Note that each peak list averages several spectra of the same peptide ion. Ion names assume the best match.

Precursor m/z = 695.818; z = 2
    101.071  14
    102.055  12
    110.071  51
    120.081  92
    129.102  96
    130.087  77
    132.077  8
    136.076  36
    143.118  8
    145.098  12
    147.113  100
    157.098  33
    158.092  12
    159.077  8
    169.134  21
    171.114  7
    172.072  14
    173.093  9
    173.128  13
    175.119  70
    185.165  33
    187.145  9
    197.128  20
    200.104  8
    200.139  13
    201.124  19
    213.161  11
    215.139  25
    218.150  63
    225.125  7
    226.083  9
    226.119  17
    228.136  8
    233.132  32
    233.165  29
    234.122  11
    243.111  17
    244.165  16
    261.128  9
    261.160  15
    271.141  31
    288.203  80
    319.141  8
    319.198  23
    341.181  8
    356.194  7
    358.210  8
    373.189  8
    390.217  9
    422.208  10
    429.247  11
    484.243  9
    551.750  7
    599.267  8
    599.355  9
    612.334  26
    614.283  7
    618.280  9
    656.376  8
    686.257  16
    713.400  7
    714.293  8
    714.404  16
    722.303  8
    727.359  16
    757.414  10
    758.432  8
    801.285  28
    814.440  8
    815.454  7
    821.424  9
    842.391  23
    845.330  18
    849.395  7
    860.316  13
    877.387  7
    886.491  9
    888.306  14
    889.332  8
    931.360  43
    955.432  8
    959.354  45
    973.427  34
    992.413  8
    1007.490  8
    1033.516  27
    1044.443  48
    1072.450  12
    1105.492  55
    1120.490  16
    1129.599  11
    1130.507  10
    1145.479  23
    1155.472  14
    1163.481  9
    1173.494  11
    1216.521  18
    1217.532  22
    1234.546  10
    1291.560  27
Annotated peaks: y1 +K (147.113), y2 +A (218.150), y3 +T (319.198), y7 (727.359), y8 +D (842.391), y9 +M (973.427), y10 +F (1120.490), y11 +N (1234.546), y12 +G (1291.560), b2 +VG (157.098), b3 +N (271.141), b7 (801.285), b9 +SA (959.354), b10 +I (1072.450), b11 +T (1173.494), y1-NH3 (130.087), y2-H2O (200.139), y2-NH3 (201.124), y10-H2O(2+) (551.750), y11-H2O (1216.521), b11-H2O (1155.472), a2 (129.102), a9 (931.360), a10 (1044.443), a11 (1145.479), internal-TA-CO (145.098), internal-SA (159.077), internal-GN (172.072), internal-TA (173.093), internal-IT-CO (187.145), internal-IT-H2O (197.128), internal-IT (215.139), internal-GNF (319.141), immonium F (120.081), y11-H2O+i (1217.532)
Proposed peptide: VGNFMDDSAITAK + a sodium ion in place of a proton (+21.982 Da) (site open)
Match confidence: 0.99
Protein's organism: Escherichia coli

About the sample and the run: Source organism: Escherichia coli. The fragments were produced by HCD.